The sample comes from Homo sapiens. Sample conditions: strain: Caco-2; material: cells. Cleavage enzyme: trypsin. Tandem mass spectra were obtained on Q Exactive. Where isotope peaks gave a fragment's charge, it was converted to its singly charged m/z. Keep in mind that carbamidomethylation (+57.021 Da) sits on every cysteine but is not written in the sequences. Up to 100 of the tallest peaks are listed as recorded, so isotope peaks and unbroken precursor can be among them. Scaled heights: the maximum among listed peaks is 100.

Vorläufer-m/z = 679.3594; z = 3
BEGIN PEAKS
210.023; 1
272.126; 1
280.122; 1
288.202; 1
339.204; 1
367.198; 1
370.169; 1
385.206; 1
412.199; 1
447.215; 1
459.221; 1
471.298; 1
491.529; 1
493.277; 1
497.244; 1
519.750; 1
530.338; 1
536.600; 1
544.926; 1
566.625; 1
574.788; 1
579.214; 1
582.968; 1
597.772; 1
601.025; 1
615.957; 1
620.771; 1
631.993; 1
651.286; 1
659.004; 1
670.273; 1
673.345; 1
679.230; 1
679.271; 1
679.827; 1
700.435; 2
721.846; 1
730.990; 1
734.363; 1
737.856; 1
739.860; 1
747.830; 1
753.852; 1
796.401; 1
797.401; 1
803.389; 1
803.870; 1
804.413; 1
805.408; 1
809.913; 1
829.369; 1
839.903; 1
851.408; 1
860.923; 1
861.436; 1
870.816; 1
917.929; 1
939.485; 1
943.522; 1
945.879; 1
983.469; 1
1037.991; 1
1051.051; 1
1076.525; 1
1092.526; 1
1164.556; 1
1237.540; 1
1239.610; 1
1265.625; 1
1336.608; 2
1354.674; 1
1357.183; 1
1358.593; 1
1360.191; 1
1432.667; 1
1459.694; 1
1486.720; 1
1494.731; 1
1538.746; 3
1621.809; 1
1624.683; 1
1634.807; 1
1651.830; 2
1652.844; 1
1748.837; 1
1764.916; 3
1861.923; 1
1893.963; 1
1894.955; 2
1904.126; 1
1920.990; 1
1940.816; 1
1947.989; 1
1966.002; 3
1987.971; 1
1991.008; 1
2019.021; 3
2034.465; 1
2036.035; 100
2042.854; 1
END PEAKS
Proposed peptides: {"AAELIANSLATAGDGLIELR plus a potassium ion in place of a proton (+37.956 Da), site not determined": "about even"}
Assigned peaks: b3 = 272.126 | y2 = 288.202 | b4-H2O = 367.198 | b4 = 385.206 | y18³⁺ = 631.993 | p-H2O³⁺ = 673.345 | y6 = 700.435 | y14²⁺ = 734.363 | b14 = 1336.608 | y15 = 1538.746 | y16-NH3 = 1634.807 | y16 = 1651.830 | y16 isotope = 1652.844 | b18 = 1748.837 | y17 = 1764.916 | b19 = 1861.923 | y18 = 1893.963 | y18 isotope = 1894.955 | p = 2036.035